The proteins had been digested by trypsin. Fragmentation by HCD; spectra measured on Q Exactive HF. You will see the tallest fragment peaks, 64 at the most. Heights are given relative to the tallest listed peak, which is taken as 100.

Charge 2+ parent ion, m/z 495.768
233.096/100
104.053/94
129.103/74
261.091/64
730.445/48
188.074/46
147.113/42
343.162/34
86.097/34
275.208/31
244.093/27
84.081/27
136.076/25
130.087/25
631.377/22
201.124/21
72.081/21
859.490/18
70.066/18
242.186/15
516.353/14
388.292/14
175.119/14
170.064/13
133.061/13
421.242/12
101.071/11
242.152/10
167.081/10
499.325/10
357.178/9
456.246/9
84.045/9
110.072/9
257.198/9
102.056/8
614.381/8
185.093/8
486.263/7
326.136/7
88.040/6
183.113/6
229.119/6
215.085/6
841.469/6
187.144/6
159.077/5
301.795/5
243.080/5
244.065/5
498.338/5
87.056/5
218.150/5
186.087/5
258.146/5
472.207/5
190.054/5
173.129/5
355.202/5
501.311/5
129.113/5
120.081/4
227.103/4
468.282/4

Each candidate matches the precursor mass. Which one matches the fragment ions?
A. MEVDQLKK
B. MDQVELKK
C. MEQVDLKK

Option A, MEVDQLKK.

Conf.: 99%
Interpreted peaks: [(72.081, "Imm-V"), (84.045, "Imm-E-18"), (84.081, "Imm-K-17"), (86.097, "Imm-L/I"), (88.040, "Imm-D"), (101.071, "Imm-Q"), (102.056, "Imm-E"), (104.053, "Imm-M"), (129.103, "y_1-18"), (130.087, "y_1-17"), (147.113, "y_1"), (201.124, "internal EV-28"), (229.119, "internal EV"), (233.096, "a_2"), (242.152, "internal QL"), (242.186, "internal LK"), (243.080, "b_2-18"), (244.093, "internal DQ"), (257.198, "y_2-18"), (261.091, "b_2"), (275.208, "y_2"), (343.162, "internal VDQ"), (357.178, "internal DQL"), (388.292, "y_3"), (421.242, "y_7-18^2+"), (456.246, "internal VDQL"), (472.207, "internal EVDQ"), (498.338, "y_4-18"), (499.325, "y_4-17"), (516.353, "y_4"), (631.377, "y_5"), (730.445, "y_6"), (859.490, "y_7")]